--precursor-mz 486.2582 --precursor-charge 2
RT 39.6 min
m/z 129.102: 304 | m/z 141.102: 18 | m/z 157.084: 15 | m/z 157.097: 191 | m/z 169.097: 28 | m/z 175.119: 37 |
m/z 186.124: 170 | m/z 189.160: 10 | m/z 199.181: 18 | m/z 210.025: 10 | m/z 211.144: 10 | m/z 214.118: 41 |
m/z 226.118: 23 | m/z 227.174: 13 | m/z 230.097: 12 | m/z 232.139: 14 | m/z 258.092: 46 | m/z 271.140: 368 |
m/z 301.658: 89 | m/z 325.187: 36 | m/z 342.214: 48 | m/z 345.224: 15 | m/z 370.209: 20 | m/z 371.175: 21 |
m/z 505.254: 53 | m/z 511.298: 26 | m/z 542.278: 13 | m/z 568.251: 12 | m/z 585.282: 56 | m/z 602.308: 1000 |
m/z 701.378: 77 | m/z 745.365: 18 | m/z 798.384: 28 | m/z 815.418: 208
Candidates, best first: {"GVNVPC[Carbamidomethyl]LGR": "high"}
Modified residues: carbamidomethylation on C6; Molecular formula: C40H70N14O12S; Calculated monoisotopic mass: 970.5018 Da; Mass error: +0.0 ppm; Intensity explained: 91%; Cleavages seen: 7 of 8; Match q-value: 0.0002
Matched peaks: 175.119 is y1 | 232.139 is y2 | 345.224 is y3 | 505.254 is y4 | 602.308 is y5 | 301.658 is y5++ | 701.378 is y6 | 815.418 is y7 | 157.097 is b2 | 271.140 is b3 | 370.209 is b4 | 585.282 is y5-NH3 | 129.102 is a2 | 342.214 is a4 | 186.124 is int(VN-CO) | 214.118 is int(VN) | 230.097 is int(PC[Carbamidomethyl]-CO) | 258.092 is int(PC[Carbamidomethyl]) | 371.175 is int(PC[Carbamidomethyl]L)

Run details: Cleaved with trypsin. MS instrument: Q Exactive | fragmentation: HCD.